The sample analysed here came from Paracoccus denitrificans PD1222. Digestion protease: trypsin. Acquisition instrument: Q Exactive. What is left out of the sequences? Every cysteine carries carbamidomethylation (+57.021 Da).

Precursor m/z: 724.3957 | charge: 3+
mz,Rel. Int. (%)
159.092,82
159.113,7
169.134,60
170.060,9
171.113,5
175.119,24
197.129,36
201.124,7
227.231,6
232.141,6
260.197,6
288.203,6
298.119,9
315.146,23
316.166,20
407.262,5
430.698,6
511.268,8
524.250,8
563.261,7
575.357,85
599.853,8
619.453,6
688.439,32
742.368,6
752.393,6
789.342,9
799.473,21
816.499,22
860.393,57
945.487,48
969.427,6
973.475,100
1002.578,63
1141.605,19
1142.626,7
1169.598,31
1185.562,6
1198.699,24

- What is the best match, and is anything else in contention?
  DSFGRPEAIPVWQLPAFIK - 99%

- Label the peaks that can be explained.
  159.092 = immonium W; 169.134 = internal PV-CO; 197.129 = internal PV; 260.197 = y2; 315.146 = internal WQ; 316.166 = internal PAF; 407.262 = y3; 430.698 = b8²⁺; 511.268 = internal PVWQ; 563.261 = b5; 575.357 = y5; 599.853 = y10²⁺; 688.439 = y6; 742.368 = b13²⁺; 799.473 = y7-NH3; 816.499 = y7; 860.393 = b8; 973.475 = b9; 1002.578 = y8; 1141.605 = a11; 1169.598 = b11; 1198.699 = y10

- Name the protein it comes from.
  Permease YjgP/YjgQ family protein (Pden_0901, A1B0G8), residues 252 to 270.

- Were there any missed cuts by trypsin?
  No missed cleavages.

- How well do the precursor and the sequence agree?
  The mass error is +3.6 ppm, as the calculated m/z is 724.3931.